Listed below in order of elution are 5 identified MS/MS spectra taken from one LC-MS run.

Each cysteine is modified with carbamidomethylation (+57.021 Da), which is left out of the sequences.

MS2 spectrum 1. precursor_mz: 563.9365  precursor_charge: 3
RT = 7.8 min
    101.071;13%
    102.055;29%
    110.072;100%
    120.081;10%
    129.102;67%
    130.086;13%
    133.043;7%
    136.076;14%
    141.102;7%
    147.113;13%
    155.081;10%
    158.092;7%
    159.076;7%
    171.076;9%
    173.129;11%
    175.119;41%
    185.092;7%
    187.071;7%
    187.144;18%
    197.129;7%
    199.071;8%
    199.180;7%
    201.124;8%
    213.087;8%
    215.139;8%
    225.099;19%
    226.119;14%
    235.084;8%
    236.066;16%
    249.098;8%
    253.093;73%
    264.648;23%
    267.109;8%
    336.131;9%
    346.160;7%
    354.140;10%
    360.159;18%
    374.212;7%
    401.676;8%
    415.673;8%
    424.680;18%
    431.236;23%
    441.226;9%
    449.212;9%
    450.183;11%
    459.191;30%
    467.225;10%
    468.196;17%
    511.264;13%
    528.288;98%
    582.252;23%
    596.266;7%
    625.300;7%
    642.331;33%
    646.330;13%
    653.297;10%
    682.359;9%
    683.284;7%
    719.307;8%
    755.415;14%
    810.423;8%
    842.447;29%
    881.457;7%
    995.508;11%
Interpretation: DHTLDHESLNPGAQR
Match probability: 99%
Modified residues: none
Precursor mass error: +0.6 ppm
Share of listed intensity explained: 72%
Bonds covered: 12 of 14
Assignments: 101.071 [immonium Q], 102.055 [immonium E], 110.072 [immonium H], 155.081 [int PG], 158.092 [y1-NH3+], 173.129 [int SL-CO], 175.119 [y1+], 187.144 [int TL-CO], 197.129 [int TL-H2O], 201.124 [int SL], 215.139 [int TL], 225.099 [a2+], 226.119 [int PGA], 235.084 [b2-H2O+], 249.098 [int HE-H2O], 253.093 [b2+], 264.648 [y5++], 267.109 [int HE], 336.131 [b3-H2O+], 354.140 [b3+], 360.159 [b6++], 374.212 [y3+], 415.673 [b7-H2O++], 424.680 [b7++], 431.236 [y4+], 449.212 [b4-H2O+], 459.191 [b8-H2O++], 467.225 [b4+], 468.196 [b8++], 511.264 [y5-NH3+], 528.288 [y5+], 582.252 [b5+], 625.300 [y6-NH3+], 642.331 [y6+], 719.307 [b6+], 755.415 [y7+], 842.447 [y8+]

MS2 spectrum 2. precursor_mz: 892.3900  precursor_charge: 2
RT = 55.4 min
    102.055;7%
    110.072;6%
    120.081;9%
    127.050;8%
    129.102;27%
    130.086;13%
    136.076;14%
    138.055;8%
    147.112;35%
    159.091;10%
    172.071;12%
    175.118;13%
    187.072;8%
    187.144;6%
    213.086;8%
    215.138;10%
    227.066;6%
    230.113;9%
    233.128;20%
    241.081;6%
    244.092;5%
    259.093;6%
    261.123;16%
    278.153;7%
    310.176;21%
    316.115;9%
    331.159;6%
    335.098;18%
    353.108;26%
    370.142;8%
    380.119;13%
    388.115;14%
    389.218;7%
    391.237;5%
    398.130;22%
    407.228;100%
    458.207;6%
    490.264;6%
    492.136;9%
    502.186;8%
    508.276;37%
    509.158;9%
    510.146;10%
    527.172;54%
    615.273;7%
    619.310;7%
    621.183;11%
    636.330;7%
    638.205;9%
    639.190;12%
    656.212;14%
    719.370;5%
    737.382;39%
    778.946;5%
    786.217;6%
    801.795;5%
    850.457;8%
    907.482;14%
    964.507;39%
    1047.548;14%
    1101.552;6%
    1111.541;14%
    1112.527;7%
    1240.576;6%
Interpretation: QDGNEEM(ox)GGITQTPYK
Match probability: 99%
Modified residues: oxidation on M7
Precursor mass error: -4.3 ppm
Share of listed intensity explained: 69%
Bonds covered: 12 of 15
Assignments: 102.055 [immonium E], 129.102 [y1-H2O+], 130.086 [y1-NH3+], 136.076 [immonium Y], 147.112 [y1+], 172.071 [int GN], 187.144 [int IT-CO], 215.138 [int IT], 227.066 [b2-NH3+], 230.113 [int TQ], 233.128 [int PY-CO], 241.081 [int EE-H2O], 244.092 [b2+], 259.093 [int EE], 261.123 [int PY], 310.176 [y2+], 331.159 [int TQT], 389.218 [y3-H2O+], 398.130 [b4-NH3+], 407.228 [y3+], 490.264 [y4-H2O+], 508.276 [y4+], 527.172 [b5-NH3+], 619.310 [y5-NH3+], 636.330 [y5+], 656.212 [b6-NH3+], 719.370 [y6-H2O+], 737.382 [y6+], 850.457 [y7+], 907.482 [y8+], 964.507 [y9+], 1047.548 [y10-CH4SO+], 1111.541 [y10+], 1240.576 [y11+]

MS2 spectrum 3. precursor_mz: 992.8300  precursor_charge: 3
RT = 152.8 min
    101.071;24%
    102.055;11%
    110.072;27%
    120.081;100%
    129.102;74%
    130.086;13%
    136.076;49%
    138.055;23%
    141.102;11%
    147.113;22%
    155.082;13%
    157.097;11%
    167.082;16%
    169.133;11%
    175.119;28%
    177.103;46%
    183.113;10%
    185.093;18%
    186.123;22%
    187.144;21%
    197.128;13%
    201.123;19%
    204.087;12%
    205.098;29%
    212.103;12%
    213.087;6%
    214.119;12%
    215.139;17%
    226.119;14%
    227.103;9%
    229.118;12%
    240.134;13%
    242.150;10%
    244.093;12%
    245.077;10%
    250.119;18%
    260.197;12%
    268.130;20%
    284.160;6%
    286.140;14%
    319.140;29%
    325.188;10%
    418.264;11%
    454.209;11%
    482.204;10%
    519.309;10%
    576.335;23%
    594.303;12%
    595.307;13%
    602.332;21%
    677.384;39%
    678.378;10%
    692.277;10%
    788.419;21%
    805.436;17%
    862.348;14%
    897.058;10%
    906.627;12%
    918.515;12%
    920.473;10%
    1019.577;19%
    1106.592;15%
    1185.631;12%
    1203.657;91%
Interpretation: GFNYQNEDEKVTLSFPSTLQTGTGTLK isolated at M+1
Match probability: 90%
Modified residues: none
Share of listed intensity explained: 71%
Bonds covered: 14 of 26
Assignments: 101.071 [immonium Q], 102.055 [immonium E], 120.081 [immonium F], 129.102 [y1-H2O+], 130.086 [y1-NH3+], 136.076 [immonium Y], 147.113 [y1+], 157.097 [int PS-CO], 167.082 [int PS-H2O], 177.103 [a2+], 185.093 [int PS], 187.144 [int TL-CO], 197.128 [int TL-H2O], 201.123 [y4-NH3++], 205.098 [b2+], 215.139 [int TL], 242.150 [int LQ], 244.093 [int NE], 245.077 [int ED], 260.197 [y2+], 268.130 [int PST-H2O], 286.140 [int PST], 319.140 [b3+], 418.264 [y4+], 454.209 [a4+], 482.204 [b4+], 519.309 [y5+], 576.335 [y6+], 602.332 [y12++], 677.384 [y7+], 788.419 [y8-NH3+], 805.436 [y8+], 918.515 [y9+], 1019.577 [y10+], 1106.592 [y11+], 1185.631 [y12-H2O+], 1203.657 [y12+]

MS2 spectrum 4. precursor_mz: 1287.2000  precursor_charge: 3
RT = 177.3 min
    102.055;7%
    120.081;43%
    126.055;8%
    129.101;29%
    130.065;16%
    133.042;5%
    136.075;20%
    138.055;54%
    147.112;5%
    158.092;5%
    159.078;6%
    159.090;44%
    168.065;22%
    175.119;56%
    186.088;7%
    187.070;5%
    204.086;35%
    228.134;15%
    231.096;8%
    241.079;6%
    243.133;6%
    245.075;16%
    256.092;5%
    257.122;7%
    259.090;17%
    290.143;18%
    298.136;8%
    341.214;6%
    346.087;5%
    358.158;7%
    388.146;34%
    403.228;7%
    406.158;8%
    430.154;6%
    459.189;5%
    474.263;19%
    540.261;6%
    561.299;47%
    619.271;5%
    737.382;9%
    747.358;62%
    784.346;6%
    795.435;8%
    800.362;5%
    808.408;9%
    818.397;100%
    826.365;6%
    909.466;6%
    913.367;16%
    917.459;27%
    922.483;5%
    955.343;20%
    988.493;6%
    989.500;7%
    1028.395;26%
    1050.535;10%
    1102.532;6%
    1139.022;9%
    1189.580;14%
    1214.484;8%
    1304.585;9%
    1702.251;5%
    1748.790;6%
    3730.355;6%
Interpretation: (carb)-M(ox)VDLEEDEDWANADELEDDDFDSNAVAGESALDR
Match probability: 90%
Modified residues: carbamylation on the N-terminus and oxidation on M1
Precursor mass error: +8.7 ppm
Share of listed intensity explained: 60%
Bonds covered: 12 of 33
Assignments: 102.055 [immonium E], 120.081 [immonium F], 158.092 [y1-NH3+], 159.090 [immonium W], 175.119 [y1+], 186.088 [int AN], 187.070 [int AD], 228.134 [int VAG], 231.096 [int EE-CO], 241.079 [int EE-H2O], 243.133 [int LE], 245.075 [int ED], 257.122 [int ANA], 259.090 [int EE], 290.143 [y2+], 346.087 [int DDD], 358.158 [int DLE], 388.146 [int DSNA], 403.228 [y3+], 430.154 [int NADE], 474.263 [y4+], 561.299 [y5+], 747.358 [y7+], 818.397 [y8+], 917.459 [y9+], 988.493 [y10+], 1102.532 [y11+], 1189.580 [y12+], 1304.585 [y13+]

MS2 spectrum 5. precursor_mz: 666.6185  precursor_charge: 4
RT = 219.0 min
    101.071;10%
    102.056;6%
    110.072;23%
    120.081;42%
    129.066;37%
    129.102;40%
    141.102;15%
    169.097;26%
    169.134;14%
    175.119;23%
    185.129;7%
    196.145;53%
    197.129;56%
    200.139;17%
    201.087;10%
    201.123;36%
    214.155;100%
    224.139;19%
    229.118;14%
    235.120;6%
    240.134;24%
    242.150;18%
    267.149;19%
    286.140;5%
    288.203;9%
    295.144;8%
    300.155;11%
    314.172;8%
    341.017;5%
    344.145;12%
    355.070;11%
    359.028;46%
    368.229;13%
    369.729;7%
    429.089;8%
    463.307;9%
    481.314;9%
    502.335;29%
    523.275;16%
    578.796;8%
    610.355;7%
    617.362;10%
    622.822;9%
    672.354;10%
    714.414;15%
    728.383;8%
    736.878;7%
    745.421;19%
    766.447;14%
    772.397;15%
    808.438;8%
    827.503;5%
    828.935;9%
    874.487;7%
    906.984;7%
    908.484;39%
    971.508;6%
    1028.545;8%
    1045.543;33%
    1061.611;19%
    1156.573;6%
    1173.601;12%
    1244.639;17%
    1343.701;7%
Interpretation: QIPAAKLEGVLAEVAQHYQDTLIR
Match probability: 99%
Modified residues: none
Precursor mass error: +0.2 ppm
Share of listed intensity explained: 59%
Bonds covered: 16 of 23
Assignments: 101.071 [a1+], 102.056 [immonium E], 110.072 [immonium H], 141.102 [int PA-CO], 169.097 [int PA], 175.119 [y1+], 185.129 [int LA], 200.139 [int AK], 201.087 [int AE], 201.123 [int EV-CO], 214.155 [a2+], 224.139 [b2-H2O+], 229.118 [int EV], 240.134 [int PAA], 242.150 [b2+], 286.140 [int EGV], 288.203 [y2+], 300.155 [int LEG], 314.172 [int LAE], 368.229 [int PAAK], 481.314 [int PAAKL], 502.335 [y4+], 523.275 [y8++], 578.796 [y9-NH3++], 610.355 [int PAAKLE], 617.362 [y5+], 622.822 [y10++], 672.354 [y11++], 736.878 [y12++], 745.421 [y6+], 772.397 [y13++], 828.935 [y14++], 906.984 [y16++], 908.484 [y7+], 971.508 [y17++], 1045.543 [y8+], 1156.573 [y9-NH3+], 1173.601 [y9+], 1244.639 [y10+], 1343.701 [y11+]

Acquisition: Sampled organism(s): Homo sapiens. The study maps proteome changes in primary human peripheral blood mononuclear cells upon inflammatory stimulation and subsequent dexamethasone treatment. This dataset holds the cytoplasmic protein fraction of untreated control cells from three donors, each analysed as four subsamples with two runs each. Experimental condition: material: peripheral blood mononuclear cells; treatment: untreated control; extract: cytoplasmic proteins; method: LC-MS/MS, Q Exactive. The peptide ions were fragmented by HCD.